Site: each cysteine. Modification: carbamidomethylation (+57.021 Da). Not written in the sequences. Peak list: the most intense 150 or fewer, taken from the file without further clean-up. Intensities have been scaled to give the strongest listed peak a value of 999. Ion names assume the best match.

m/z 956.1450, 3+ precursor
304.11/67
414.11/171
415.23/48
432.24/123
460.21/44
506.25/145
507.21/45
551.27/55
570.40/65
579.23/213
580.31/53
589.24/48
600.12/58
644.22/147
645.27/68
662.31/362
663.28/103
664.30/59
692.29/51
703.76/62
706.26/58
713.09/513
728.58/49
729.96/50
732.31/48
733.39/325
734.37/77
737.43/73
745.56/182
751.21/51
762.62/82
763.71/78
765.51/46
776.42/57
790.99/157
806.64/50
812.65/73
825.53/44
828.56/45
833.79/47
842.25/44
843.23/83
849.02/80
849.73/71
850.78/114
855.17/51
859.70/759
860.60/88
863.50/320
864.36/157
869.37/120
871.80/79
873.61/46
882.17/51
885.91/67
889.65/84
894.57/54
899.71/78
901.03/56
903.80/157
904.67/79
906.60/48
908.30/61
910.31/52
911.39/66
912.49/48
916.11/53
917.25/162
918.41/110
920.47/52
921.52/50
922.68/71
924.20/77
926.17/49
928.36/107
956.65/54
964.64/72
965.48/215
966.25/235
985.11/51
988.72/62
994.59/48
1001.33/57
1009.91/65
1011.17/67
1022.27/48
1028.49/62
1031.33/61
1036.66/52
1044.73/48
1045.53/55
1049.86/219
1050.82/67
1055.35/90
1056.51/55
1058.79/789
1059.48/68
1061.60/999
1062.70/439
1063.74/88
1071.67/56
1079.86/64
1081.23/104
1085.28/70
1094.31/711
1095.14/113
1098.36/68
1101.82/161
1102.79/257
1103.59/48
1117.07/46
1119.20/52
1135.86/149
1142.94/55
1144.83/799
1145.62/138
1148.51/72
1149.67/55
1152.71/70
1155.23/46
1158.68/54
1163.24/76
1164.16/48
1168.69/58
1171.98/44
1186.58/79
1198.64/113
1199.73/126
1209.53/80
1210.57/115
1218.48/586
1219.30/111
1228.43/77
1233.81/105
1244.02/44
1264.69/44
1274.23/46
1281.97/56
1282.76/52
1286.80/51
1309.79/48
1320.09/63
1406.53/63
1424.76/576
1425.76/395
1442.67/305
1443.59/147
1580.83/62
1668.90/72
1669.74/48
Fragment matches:
m/z 506.25: y4
m/z 863.50: y7
m/z 964.64: y8
m/z 1061.60: y9
m/z 1198.64: y10
m/z 1424.76: y12
m/z 713.09: y12²⁺
m/z 762.62: y13²⁺
m/z 1580.83: y14
m/z 790.99: y14²⁺
m/z 859.70: y15²⁺
m/z 917.25: y16²⁺
m/z 965.48: y17²⁺
m/z 1058.79: y18²⁺
m/z 1094.31: y19²⁺
m/z 1144.83: y20²⁺
m/z 1218.48: y21²⁺
m/z 304.11: b2
m/z 579.23: b4
m/z 1442.67: b12
m/z 414.11: b3-H2O
m/z 662.31: b5-H2O
m/z 733.39: b6-H2O
m/z 432.24: b3 or y7²⁺
m/z 644.22: y17³⁺ or b10²⁺
m/z 507.21: y4+i
m/z 580.31: b4+i
m/z 864.36: y7+i
m/z 1062.70: y9+i
m/z 1425.76: y12+i
m/z 1443.59: b12+i
Call: [Formyl]-QFQFTAWPDHGVPEHPTPFLAFLR
Confidence: strong, 85%
Share of listed intensity explained: 54% | Bond coverage: 16 of 23 | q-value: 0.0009 | Precursor neutral mass: 2865.413 Da | Stretches of unproven order: Q1-F2, P13-E14, P18-L20, A21-R24

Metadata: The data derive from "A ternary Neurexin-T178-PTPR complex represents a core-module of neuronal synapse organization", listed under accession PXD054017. Species listed for the study: Mus musculus and Rattus norvegicus. Sample details: material: brain membrane fraction; treatment: affinity purification with anti-NRX1-3; method: Orbitrap Elite, CID top10. Digest: trypsin. The method of fragmentation was CID. Expect fragment mass errors of up to 0.5 m/z.